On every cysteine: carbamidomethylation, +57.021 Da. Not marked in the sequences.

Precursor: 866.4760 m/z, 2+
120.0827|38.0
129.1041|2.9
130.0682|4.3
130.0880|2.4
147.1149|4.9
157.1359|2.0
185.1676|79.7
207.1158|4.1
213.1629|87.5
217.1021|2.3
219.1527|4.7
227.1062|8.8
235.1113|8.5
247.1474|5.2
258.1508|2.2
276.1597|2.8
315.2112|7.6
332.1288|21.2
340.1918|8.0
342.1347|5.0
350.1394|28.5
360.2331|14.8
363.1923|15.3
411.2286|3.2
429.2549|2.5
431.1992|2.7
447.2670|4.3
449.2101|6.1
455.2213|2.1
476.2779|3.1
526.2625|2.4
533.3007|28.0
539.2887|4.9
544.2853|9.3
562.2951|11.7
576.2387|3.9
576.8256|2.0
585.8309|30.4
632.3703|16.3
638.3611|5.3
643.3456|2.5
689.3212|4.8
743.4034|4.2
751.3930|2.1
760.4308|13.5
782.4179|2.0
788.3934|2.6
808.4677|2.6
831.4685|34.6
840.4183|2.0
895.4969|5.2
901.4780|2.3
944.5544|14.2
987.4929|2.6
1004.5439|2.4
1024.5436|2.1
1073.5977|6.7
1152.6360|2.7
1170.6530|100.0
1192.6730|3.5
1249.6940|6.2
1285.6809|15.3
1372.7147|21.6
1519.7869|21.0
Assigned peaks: y1 +K (147.1149); y2 +E (276.1597); y3 +S (363.1923); y4 +L (476.2779); y5 +G (533.3007); y6 +V (632.3703); y7 +Q (760.4308); y8 +A (831.4685); y9 +I (944.5544); y10 +E (1073.5977); y11 +P (1170.6530); y11++ (585.8309); y12 +D (1285.6809); y12++ (643.3456); y13 +S (1372.7147); y14 +F (1519.7869); b2 +IV (213.1629); b3 +F (360.2331); b4 +S (447.2670); b5 +D (562.2951); b7 +PE (788.3934); b8 +I (901.4780); y1-H2O (129.1041); y1-NH3 (130.0880); y2-H2O (258.1508); y7-NH3 (743.4034); y11-H2O (1152.6360); y11-H2O++ (576.8256); y14-H2O++ (751.3930); b4-H2O (429.2549); b5-H2O (544.2853); a2 (185.1676); internal FS-CO (207.1158); internal FS-H2O (217.1021); internal VF-CO (219.1527); internal PE (227.1062); internal FS (235.1113); internal VF (247.1474); internal FSD-H2O (332.1288); internal PEI (340.1918); internal DPE (342.1347); internal FSD (350.1394); internal PEIA (411.2286); internal VFSD (449.2101); internal DPEI (455.2213); internal PEIAQ (539.2887); internal PEIAQV (638.3611); immonium F (120.0827)
Interpretation: IVFSDPEIAQVGLSEK
Confidence: confident
Mods: none; Elemental formula: C78H126N18O26; Calculated mass: 1730.9091 Da; Mass error: +16.4 ppm; Matched intensity: 93%; Bonds covered: 14 of 15; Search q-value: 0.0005; Protein match: Dihydrolipoyl dehydrogenase (lpdA, A0A1D2LH46); Measured neutral mass: 1730.937 Da; Order not shown by the fragments: I1-V2

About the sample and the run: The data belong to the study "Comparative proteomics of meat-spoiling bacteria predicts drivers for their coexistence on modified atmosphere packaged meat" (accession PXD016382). Experimental condition: material: bacterial cells; medium: meat simulation medium; time: exponential growth phase. The proteins had been digested by trypsin. Fragment spectra were generated by HCD and measured on Q Exactive HF-X.